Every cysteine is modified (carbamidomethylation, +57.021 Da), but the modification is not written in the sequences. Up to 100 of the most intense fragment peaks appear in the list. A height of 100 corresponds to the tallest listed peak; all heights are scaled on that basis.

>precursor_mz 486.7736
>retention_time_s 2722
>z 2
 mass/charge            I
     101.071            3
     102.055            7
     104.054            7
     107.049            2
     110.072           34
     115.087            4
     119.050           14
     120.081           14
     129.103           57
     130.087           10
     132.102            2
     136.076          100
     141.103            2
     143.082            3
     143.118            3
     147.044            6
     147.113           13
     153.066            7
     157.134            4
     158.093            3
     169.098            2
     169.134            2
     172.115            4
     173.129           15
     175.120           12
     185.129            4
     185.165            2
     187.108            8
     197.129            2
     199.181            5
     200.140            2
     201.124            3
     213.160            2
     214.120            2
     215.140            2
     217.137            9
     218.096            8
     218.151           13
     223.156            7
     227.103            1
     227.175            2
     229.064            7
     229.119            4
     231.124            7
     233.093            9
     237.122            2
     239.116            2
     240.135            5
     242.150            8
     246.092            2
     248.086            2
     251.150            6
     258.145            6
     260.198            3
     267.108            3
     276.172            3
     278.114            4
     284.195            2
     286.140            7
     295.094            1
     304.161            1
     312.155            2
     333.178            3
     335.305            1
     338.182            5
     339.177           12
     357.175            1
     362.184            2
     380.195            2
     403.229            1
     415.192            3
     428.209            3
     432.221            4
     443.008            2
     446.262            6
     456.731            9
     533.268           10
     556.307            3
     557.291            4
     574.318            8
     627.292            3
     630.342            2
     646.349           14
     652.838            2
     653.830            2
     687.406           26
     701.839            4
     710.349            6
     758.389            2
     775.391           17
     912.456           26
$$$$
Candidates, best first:
1) DGIIQLDAK | 99%
Intensity explained: 24% | Bonds covered: 6 of 8 | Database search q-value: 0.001 | Precursor neutral mass: 971.533 Da
Peaks accounted for: 101.071 = immonium Q; 129.103 = y1-H2O; 130.087 = y1-NH3; 147.113 = y1; 200.140 = y2-H2O; 201.124 = y2-NH3; 218.151 = y2; 258.145 = a3; 286.140 = b3; 333.178 = y3; 446.262 = y4; 556.307 = y5-H2O; 557.291 = y5-NH3; 574.318 = y5; 687.406 = y6

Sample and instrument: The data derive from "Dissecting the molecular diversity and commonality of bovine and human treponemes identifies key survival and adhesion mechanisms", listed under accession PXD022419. The proteins had been digested by trypsin. The instrument used was Q Exactive.